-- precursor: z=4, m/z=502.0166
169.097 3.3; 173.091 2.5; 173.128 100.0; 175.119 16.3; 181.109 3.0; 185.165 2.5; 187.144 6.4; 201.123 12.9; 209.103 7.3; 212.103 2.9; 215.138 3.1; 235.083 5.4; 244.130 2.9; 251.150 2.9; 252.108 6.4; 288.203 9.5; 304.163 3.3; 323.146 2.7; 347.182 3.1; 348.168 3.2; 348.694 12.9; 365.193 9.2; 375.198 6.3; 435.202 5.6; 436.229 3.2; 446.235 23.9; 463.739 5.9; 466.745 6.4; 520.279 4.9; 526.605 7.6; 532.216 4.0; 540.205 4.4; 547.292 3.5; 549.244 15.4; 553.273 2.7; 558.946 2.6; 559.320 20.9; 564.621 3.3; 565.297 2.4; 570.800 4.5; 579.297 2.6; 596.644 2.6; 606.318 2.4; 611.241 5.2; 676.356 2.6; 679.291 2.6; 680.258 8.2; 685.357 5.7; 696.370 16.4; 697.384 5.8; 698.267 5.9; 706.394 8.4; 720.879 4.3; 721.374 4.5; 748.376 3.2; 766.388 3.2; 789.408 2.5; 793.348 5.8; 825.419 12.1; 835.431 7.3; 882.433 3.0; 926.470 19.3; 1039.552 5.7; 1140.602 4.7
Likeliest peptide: SLINHAGTATLTEHLAAER
Reliability: 0.99
Modified residues: none | Mass error: -0.8 ppm | Backbone bonds with an ion: 16 of 18 | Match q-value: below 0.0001 | Source protein: Acyl-CoA hydratase (paaG, Q1LPR7) | Protein positions: 213-231
Peak labels:
173.091 → internal TA
173.128 → a2
175.119 → y1
181.109 → internal HA-CO
187.144 → internal TL-CO
201.123 → b2
209.103 → internal HA
215.138 → internal TL
251.150 → internal HL
252.108 → internal NH
304.163 → y2
323.146 → internal NHA
348.694 → y6 2+
365.193 → internal INH
375.198 → y3
436.229 → internal INHA
446.235 → y4
463.739 → y8 2+
520.279 → y9 2+
526.605 → y15 3+
547.292 → b5-H2O
559.320 → y5
564.621 → y16 3+
570.800 → y10 2+
606.318 → y11 2+
676.356 → y13-H2O 2+
685.357 → y13 2+
720.879 → y14 2+
789.408 → y15 2+
825.419 → y7
926.470 → y8
1039.552 → y9
1140.602 → y10
Probable co-eluting peptide: DSEHAASLFNMER/3 at m/z 502.89, with y3 435.202, b5 540.205, y4 549.244, b6 611.241

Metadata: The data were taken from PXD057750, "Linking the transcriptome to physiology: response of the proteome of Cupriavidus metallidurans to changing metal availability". The sample was sourced from Cupriavidus metallidurans CH34. Sample details: medium: Tris-buffered mineral salt medium with sodium gluconate. Enzyme used for proteolysis: trypsin. Fragmentation was carried out by HCD, with Orbitrap Exploris 480 as the instrument.